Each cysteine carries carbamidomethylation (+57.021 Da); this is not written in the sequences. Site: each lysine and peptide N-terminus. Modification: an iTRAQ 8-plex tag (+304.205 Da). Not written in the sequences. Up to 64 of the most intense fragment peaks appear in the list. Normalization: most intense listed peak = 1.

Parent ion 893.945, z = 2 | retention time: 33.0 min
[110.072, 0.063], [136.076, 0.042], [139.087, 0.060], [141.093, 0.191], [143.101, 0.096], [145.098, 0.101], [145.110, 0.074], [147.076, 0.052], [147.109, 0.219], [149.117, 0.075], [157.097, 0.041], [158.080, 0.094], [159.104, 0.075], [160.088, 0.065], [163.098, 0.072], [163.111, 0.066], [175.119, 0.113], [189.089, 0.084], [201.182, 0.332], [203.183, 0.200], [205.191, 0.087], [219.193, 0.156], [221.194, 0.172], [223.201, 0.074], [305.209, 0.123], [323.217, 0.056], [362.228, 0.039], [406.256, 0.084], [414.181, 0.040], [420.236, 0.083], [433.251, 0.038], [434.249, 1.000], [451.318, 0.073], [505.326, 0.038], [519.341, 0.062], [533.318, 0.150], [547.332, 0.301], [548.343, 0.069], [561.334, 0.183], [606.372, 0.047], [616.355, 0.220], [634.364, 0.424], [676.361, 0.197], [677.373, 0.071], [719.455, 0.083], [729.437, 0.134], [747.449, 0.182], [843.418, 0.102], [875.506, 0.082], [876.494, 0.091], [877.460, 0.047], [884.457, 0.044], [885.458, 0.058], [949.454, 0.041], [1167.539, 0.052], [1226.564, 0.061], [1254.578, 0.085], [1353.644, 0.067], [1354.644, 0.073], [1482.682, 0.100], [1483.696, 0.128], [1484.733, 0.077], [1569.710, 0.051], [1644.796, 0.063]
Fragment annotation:
- 561.334: y5
- 676.361: y6
- 949.454: y9
- 1167.539: y11
- 1254.578: y12
- 1353.644: y13
- 434.249: b1
- 533.318: b2
- 1226.564: b9
- 406.256: a1
- 505.326: a2
- 1354.644: y13 iso1
Best candidate: EVSSMSADDVVSRT (confidence 75%)
Measured neutral mass: 1785.875 Da

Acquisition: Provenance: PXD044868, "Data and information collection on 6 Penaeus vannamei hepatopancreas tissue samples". Species sampled: Penaeus vannamei. The sample: material: hepatopancreas; treatment: white spot syndrome virus infection; time: 12 h post infection. The digestion used trypsin. For these measurements the instrument was Q Exactive HF.